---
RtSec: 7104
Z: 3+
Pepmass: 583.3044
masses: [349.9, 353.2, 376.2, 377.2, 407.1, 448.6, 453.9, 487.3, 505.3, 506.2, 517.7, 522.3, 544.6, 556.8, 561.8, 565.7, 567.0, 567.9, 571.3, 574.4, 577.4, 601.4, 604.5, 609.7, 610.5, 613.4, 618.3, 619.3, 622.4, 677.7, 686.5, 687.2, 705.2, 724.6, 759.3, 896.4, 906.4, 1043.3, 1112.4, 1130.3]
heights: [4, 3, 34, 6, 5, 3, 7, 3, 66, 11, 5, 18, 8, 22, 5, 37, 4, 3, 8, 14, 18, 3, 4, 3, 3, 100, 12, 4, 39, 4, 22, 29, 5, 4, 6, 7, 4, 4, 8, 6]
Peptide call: [TMT6plex]-EMQYDFSLEK[TMT6plex]
Assignment confidence: very high
Chemical formula: C73[13C]8H124N14[15N]2O24S | Explained intensity: 75% | Protein: Ubiquitin-associated protein 1 (Ubap1, Q8BH48) | Protein positions: 51-60 | Protein's organism: Mus musculus | Observed mass: 1746.891 Da
Peak annotations: 353.2 y4++; 376.2 y1; 377.2 y1 13C; 448.6 b5++; 487.3 y2-H2O; 505.3 y2; 506.2 y2 13C; 522.3 b6++; 556.8 b7-H2O++ or y7-H2O++; 565.7 y7++ or b7++; 577.4 precursor-H2O+++; 613.4 b8-H2O++; 618.3 y3 or b3; 622.4 b8++; 677.7 b9-H2O++; 686.5 y9-H2O++ or b9++; 705.2 y4; 896.4 b5; 1043.3 b6

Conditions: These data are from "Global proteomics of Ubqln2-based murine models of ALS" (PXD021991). The study's record names Homo sapiens and Mus musculus. Conditions of this sample: material: hippocampus; tmt channels: Ubqln2 knockout and wild type littermates mixed; method: TMT10-plex SPS-MS3, Orbitrap Fusion; fraction: 4. Peptides were generated by digestion with trypsin. Fragmentation type: CID. Fragment tolerance: 0.5 m/z.